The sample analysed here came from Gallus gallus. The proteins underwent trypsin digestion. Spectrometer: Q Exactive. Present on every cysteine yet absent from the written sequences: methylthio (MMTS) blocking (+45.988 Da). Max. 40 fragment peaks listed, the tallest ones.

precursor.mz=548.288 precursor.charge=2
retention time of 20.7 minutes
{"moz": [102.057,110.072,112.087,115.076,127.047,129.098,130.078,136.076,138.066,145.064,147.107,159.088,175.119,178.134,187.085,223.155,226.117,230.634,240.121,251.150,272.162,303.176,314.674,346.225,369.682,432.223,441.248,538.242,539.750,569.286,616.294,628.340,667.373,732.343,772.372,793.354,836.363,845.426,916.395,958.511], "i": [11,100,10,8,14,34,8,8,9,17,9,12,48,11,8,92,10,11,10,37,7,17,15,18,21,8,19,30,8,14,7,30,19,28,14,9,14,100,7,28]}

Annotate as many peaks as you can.
y1 175.12, y2 303.18, y3 432.22, y5 732.34, y6 845.43, y7 958.51, b2 251.15, b3-H2O 346.23, a2 223.16, Imm-H 110.07, Imm-R-NH3 112.09, Imm-Y 136.08

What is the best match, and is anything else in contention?
HILYHEQR
Est. probability: 99%